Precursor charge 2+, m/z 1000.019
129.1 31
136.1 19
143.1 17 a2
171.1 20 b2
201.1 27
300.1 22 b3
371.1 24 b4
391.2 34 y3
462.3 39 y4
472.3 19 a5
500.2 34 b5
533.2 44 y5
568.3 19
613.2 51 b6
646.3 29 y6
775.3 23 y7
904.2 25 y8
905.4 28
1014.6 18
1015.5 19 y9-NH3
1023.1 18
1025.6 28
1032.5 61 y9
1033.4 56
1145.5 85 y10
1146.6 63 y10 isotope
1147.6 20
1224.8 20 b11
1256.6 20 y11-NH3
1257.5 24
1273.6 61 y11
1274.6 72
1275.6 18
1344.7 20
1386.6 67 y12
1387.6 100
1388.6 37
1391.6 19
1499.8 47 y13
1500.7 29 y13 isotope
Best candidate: GLEAEILQLQEELAASER
Confidence in the match: 99%
Modifications: none; Monoisotopic mass: 1998.0269 Da; Explained intensity: 61%; Bonds covered: 14 of 17; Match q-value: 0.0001; Measured neutral mass: 1998.023 Da

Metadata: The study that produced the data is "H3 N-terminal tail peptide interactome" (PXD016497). Source species: Xenopus laevis. The sample: material: egg extract; extract: biotinylated H3.3 N-terminal tail peptide pull-down, streptavidin beads. For digestion, trypsin was used. Measured on Orbitrap Fusion (HCD). Fragments were measured at unit resolution, so match them within 0.5 m/z.